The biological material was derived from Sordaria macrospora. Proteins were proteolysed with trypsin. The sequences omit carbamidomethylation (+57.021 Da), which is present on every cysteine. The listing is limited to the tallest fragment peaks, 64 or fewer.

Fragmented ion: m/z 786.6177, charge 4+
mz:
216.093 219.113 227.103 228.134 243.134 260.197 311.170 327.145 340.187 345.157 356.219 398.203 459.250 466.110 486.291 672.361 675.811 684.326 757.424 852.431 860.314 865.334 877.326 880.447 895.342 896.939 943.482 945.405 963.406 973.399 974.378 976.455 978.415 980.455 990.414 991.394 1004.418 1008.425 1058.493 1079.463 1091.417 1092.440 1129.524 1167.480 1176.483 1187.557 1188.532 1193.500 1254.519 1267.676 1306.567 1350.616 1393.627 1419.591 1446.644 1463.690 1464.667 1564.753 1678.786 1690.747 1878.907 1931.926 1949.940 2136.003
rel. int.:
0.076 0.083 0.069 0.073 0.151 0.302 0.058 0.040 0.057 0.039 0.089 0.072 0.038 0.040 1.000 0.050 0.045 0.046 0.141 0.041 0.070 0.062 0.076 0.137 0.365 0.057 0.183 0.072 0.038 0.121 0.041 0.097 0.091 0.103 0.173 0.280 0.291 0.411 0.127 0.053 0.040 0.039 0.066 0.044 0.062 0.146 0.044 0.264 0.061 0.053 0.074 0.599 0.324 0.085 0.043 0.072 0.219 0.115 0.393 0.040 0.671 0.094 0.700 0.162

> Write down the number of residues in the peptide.
Residues: 28.

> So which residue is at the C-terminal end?
K = lysine.

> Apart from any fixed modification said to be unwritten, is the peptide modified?
None.

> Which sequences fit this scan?
FANGTSSDDLWASINTIYEDADRDPELK (confidence 99%)

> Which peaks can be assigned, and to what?
219.113 -> b_2; 227.103 -> internal-PE; 228.134 -> internal-IN; 243.134 -> internal-EL; 260.197 -> y_2; 327.145 -> internal-WAS-18; 340.187 -> internal-PEL; 345.157 -> internal-WAS; 486.291 -> y_4; 675.811 -> y_11^2; 757.424 -> y_6; 877.326 -> b_9-18; 895.342 -> b_9; 943.482 -> y_8; 990.414 -> b_10-18; 991.394 -> b_10-17; 1008.425 -> b_10; 1176.483 -> b_11-18; 1187.557 -> y_10; 1350.616 -> y_11; 1463.690 -> y_12; 1564.753 -> y_13; 1678.786 -> y_14; 1878.907 -> y_16; 1931.926 -> y_17-18; 1949.940 -> y_17; 2136.003 -> y_18

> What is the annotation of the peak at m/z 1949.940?
At m/z 1949.940: y_17, corresponding to the last 17 residues (ASINTIYEDADRDPELK), charge 1+.

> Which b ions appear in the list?
b2, b9 and b10.

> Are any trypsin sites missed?
Missed cleavages: 1; C-terminal to R23.

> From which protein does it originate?
DNA ligase (SMACR_00082, A0A8S8ZKB7), residues 382 to 409.